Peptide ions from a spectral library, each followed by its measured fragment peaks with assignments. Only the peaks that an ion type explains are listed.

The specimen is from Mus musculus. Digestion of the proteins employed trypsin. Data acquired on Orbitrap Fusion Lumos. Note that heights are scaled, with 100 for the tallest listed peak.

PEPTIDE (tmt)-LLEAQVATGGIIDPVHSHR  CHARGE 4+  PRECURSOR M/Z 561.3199
143.118	11	int. VA-28
145.098	3	int. AT-28
155.082	3	int. AT-18
159.077	5	int. TG
171.113	4	int. VA
173.093	4	int. AT
175.120	17	y1
200.104	7	int. AQ
200.140	4	int. QV-28
216.099	16	int. TGG
225.099	4	int. HS
228.135	9	int. QV
229.119	2	int. ID
230.171	11	intact tag
268.639	9	y4^2+
287.136	6	int. ATGG
295.152	3	y2-17
312.179	7	y2
315.261	6	a1
329.183	7	int. VATG
334.189	3	int. PVH
343.256	21	b1
366.700	18	y6^2+
382.185	3	y3-17
399.211	16	y3
421.221	2	int. PVHS
424.214	5	y7^2+
428.345	3	a2
456.340	27	b2
480.756	4	y8^2+
519.244	4	y4-17
536.271	25	y4
557.388	8	a3
585.383	88	b3
594.320	3	y11^2+
628.426	5	a4
635.340	6	y5
638.410	3	b4-18
656.421	48	b4
714.383	4	y6-18
715.368	8	y6-17
732.393	100	y6
756.484	13	a5
784.479	69	b5
830.396	2	y7-17
847.420	21	y7
883.548	5	b6
960.504	14	y8
Assignment confidence: very strong

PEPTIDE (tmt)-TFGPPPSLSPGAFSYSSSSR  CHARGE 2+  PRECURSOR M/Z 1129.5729
120.081	8	F immonium
136.076	10	Y immonium
155.082	17	int. GP
158.093	7	y1-17
175.119	13	y1
185.092	10	int. PS
226.119	12	int. PGA
230.171	100	intact tag
245.125	11	y2-17
251.103	6	int. SY
262.151	7	y2
282.145	12	int. PPS
303.223	44	a1
331.218	93	b1
349.184	7	y3
373.187	10	int. PGAF
395.229	7	int. PPSL
436.215	9	y4
450.292	33	a2
460.219	10	int. PGAFS
460.276	12	b2-18
478.287	63	b2
482.262	10	int. PPSLS
507.313	14	a3
523.248	11	y5
535.308	96	b3
579.316	6	int. PPPSLS
632.362	18	b4
686.311	13	y6
813.893	11	y16^2+
913.499	17	b7
920.410	6	y8
998.585	7	a8
1026.580	10	b8
1048.469	7	y10
1095.600	6	b9-18
1113.611	14	b9
1127.510	8	y11-18
1145.521	39	y11
1232.553	26	y12
1345.635	10	y13
1432.669	9	y14
1529.717	24	y15
1609.764	8	y16-17
1626.775	26	y16
1723.828	13	y17
1780.858	9	y18
1927.918	6	y19
Assignment confidence: very strong

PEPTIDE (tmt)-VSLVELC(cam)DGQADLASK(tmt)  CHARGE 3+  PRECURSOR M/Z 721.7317
230.170	95	intact tag
329.239	11	b1
376.276	100	y1
416.271	9	b2
463.308	35	y2
529.355	25	b3
534.345	33	y3
628.423	28	b4
647.429	13	y4
757.465	54	b5
762.456	15	y5
870.551	25	b6
Assignment confidence: very strong

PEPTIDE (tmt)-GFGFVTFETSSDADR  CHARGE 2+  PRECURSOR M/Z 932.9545
120.081	34	F immonium
158.093	18	y1-17
175.119	92	y1
183.113	4	int. VT-18
187.072	5	int. DA
201.124	5	int. VT
205.097	5	int. FG
221.129	8	int. TF-28
230.171	100	intact tag
249.124	8	int. TF
259.197	14	a1
273.120	12	y2-17
277.119	6	int. FE
287.192	28	b1
290.098	4	int. SSD
290.146	4	y2
344.157	7	y3-17
361.184	52	y3
378.166	5	int. TFE
389.132	4	int. SDAD
406.266	24	a2
434.260	16	b2
459.184	5	y4-17
463.287	6	a3
491.282	27	b3
610.355	39	a4
638.350	44	b4
650.274	6	y6
709.423	11	a5
737.418	21	b5
751.322	12	y7
820.455	11	b6-18
838.466	18	b6
985.534	5	b7
1027.430	4	y9
1114.575	5	b8
1115.576	6	b8 13C
1128.479	4	y10
1129.481	4	y10 13C
Assignment confidence: very strong